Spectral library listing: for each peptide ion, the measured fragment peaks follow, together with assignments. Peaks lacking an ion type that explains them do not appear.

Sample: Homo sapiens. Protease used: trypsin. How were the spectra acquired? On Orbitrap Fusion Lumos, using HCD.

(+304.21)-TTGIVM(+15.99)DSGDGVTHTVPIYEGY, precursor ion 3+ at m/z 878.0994
-----
[110.071, 137] = immonium H
[136.076, 999] = immonium Y
[182.081, 493] = y1
[183.149, 358] = internal PI-CO
[211.144, 307] = internal PI
[239.103, 363] = y2
[239.113, 101] = internal TH
[263.070, 88] = internal M(+15.99)D
[265.118, 416] = internal YE-CO
[293.113, 587] = internal YE
[350.135, 326] = y3-H2O
[374.208, 236] = internal PIY
[406.262, 101] = b1
[503.250, 212] = internal PIYE
[531.208, 137] = y4
[564.332, 262] = b3
[649.421, 145] = a4
[677.415, 781] = b4
[741.345, 354] = y6
[748.489, 89] = a5
[776.484, 549] = b5
[837.409, 147] = b14-H2O^2
[846.414, 253] = b14^2
[887.933, 777] = b15-H2O^2
[896.939, 551] = b15^2
[923.520, 121] = b6
[937.467, 620] = b16-H2O^2
[946.473, 419] = b16^2
[974.547, 115] = b7-CH4SO
[994.999, 107] = b17^2
[1038.546, 163] = b7
[1051.541, 282] = b18^2
[1233.627, 98] = b10-CH4SO
[1297.626, 129] = b10
[1389.714, 103] = b12-CH4SO
[1453.714, 189] = b12
[1536.749, 84] = b13-H2O
[1554.758, 132] = b13
-----
How sure: 99%

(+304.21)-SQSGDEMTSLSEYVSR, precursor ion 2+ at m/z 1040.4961
-----
[175.119, 395] = y1
[305.214, 407] = cleaved tag
[361.219, 164] = y3
[364.253, 142] = a1
[392.246, 774] = b1
[520.305, 377] = b2
[524.282, 540] = y4
[607.338, 179] = b3
[740.357, 199] = y6
[779.384, 666] = b5
[853.440, 149] = y7
[908.425, 443] = b6
[940.471, 225] = y8
[1031.987, 999] = p-NH3^2
[1172.559, 353] = y10
[1227.539, 144] = b9
[1228.550, 147] = b9 iso1
[1301.600, 730] = y11
[1473.645, 234] = y13
[1560.678, 284] = y14
[1688.741, 180] = y15
[1689.738, 310] = y15 iso1
-----
How sure: 99%

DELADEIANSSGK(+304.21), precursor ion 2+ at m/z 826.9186
-----
[185.128, 28] = internal LA
[187.071, 55] = internal AD
[215.139, 32] = internal EL-CO
[217.082, 149] = a2
[243.134, 43] = internal EL
[245.077, 601] = b2
[300.155, 138] = internal LAD
[305.215, 32] = cleaved tag
[316.114, 162] = internal ADE
[330.166, 45] = a3
[340.150, 61] = b3-H2O
[358.161, 428] = b3
[401.203, 49] = a4
[411.188, 92] = b4-H2O
[429.198, 315] = b4
[451.320, 148] = y1
[508.342, 379] = y2
[526.214, 113] = b5-H2O
[544.225, 152] = b5
[595.374, 445] = y3
[645.273, 63] = a6
[655.257, 97] = b6-H2O
[664.395, 39] = y4-H2O
[673.268, 226] = b6
[682.406, 486] = y4
[778.438, 45] = y5-H2O
[779.422, 143] = y5-NH3
[786.352, 50] = b7
[796.449, 589] = y5
[849.474, 59] = y6-H2O
[850.460, 204] = y6-NH3
[867.486, 999] = y6
[963.544, 65] = y7-NH3
[980.569, 260] = y7
[1091.600, 27] = y8-H2O
[1109.612, 91] = y8
[1207.613, 32] = y9-NH3
[1224.639, 129] = y9
[1295.676, 56] = y10
-----
How sure: 99%

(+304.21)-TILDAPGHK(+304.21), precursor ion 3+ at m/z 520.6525
-----
[110.071, 422] = immonium H
[229.118, 63] = internal LD
[292.140, 51] = internal PGH
[294.693, 601] = y2^2
[305.214, 153] = cleaved tag
[323.204, 223] = y3^2
[371.730, 591] = y4^2
[406.262, 233] = b1
[407.249, 219] = y5^2
[451.320, 692] = y1
[491.351, 45] = a2
[501.336, 49] = b2-H2O
[588.379, 191] = y2
[632.430, 144] = b3
[645.400, 307] = y3
[742.453, 308] = y4
[747.457, 999] = b4
[813.490, 52] = y5
[818.494, 408] = b5
[928.516, 48] = y6
[972.568, 113] = b7
-----
How sure: 99%